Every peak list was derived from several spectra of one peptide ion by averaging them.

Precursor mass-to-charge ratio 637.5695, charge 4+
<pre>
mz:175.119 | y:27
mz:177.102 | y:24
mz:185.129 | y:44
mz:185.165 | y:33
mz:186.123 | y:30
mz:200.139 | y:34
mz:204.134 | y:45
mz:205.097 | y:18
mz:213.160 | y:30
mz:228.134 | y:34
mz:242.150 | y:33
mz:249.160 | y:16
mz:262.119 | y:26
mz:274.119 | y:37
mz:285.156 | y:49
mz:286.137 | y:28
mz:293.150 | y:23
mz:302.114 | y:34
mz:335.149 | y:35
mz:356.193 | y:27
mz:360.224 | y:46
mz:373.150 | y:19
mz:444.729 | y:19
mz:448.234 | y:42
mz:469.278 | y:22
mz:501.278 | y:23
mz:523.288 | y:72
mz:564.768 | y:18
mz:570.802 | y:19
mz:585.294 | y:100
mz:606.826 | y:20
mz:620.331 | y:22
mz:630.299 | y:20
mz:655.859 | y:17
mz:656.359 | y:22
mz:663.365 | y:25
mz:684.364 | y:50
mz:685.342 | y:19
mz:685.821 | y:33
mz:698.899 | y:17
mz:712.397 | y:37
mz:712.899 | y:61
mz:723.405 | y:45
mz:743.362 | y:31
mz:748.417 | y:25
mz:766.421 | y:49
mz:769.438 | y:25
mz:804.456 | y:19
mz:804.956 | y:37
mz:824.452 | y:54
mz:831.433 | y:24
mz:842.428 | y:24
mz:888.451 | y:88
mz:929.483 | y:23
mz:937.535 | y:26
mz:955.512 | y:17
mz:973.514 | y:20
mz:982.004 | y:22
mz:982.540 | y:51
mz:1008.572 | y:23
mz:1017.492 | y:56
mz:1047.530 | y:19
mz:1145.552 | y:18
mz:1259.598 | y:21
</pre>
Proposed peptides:
1. VADWLGKNYLQNQEGFVHIC(+57.02)R (0.99)
Mods: carbamidomethylation on C20
Elemental formula: C114H171N33O32S
Theoretical neutral mass: 2546.2489 Da
Share of listed intensity explained: 27%
Bonds covered: 12 of 20
Protein: Homoserine kinase (thrB, P00547)
Order not shown by the fragments: V1-D3, W4-Y9, L10-Q11
Labelled peaks: y1 at 175.119; b3 at 286.137; y4++ at 293.150; y2 at 335.149; internal LQN at 356.193; internal ADW at 373.150; y7++ at 444.729; y3 at 448.234; y9-NH3++ at 564.768; y10++ at 630.299; y5 at 684.364; y11-NH3++ at 685.821; y6 at 831.433; y7 at 888.451; y8 at 1017.492; b9 at 1047.530; y9 at 1145.552; y10 at 1259.598

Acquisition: The biological source of the sample is Escherichia coli. Fragmented using HCD.